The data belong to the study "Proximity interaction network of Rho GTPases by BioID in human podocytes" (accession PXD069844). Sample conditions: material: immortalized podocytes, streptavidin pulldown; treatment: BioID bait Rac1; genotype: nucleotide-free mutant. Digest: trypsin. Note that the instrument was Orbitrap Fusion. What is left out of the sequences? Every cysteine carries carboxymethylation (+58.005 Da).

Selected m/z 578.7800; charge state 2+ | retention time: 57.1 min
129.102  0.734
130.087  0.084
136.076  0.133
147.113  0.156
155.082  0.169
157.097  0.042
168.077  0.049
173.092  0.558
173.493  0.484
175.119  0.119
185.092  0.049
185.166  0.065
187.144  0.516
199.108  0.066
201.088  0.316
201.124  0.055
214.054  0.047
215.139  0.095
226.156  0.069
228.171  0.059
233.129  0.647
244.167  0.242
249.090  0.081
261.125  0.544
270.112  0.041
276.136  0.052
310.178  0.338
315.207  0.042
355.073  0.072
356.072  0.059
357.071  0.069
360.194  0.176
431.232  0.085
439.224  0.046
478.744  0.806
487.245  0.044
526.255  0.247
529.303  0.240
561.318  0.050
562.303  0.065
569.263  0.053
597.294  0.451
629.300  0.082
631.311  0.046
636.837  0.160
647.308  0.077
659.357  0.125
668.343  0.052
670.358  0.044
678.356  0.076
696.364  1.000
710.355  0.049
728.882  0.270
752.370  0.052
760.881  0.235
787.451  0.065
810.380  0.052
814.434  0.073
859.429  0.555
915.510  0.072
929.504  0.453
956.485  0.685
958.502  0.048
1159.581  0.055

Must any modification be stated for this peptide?
No.

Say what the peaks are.
y1 +K: 147.113
y2 +Y: 310.178
y3 +E: 439.224
y4 +S: 526.255
y5 +A: 597.294
y6 +V: 696.364
y7 +Y: 859.429
y8 +P: 956.485
y8^2: 478.744
b2 +AE: 201.088
b6: 631.311
y1-H2O: 129.102
y1-NH3: 130.087
y6-H2O: 678.356
a2: 173.092
int(PY-CO): 233.129
int(PY): 261.125
int(PYV): 360.194
int(PYVA): 431.232
int(PYVASE): 647.308
imm. Y: 136.076

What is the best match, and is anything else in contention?
  AEPYVASEYK (prob. 99%)
Another precursor seems to contribute: TITM(ox)LDEQKEQLNR (3+, m/z 578.96): y1 175.119, b2 215.139, y5 659.357, y6 787.451, y7 915.510, y9 1159.581